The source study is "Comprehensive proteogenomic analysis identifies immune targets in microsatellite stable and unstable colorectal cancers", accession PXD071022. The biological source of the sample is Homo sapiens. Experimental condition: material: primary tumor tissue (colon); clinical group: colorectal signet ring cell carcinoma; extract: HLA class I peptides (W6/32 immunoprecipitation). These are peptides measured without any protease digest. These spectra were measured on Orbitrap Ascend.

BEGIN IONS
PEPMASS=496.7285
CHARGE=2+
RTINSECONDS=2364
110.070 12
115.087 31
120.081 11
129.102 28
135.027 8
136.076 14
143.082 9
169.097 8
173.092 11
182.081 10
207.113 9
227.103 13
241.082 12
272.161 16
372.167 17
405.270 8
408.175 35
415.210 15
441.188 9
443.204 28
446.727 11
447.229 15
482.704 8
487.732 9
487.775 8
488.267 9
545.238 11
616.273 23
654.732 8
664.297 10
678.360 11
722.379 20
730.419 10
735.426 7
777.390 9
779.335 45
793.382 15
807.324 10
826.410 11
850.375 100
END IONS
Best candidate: AAAYAHPEY (0.99)
Monoisotopic mass: 991.4399 Da
Stretches of unproven order: P7-E8
What each peak is: 110.070 immonium H, 115.087 a2, 136.076 immonium Y, 143.082 b2, 182.081 y1, 227.103 internal PE, 372.167 internal YAH, 408.175 y3, 443.204 internal AYAH, 545.238 y4, 616.273 y5, 779.335 y6, 850.375 y7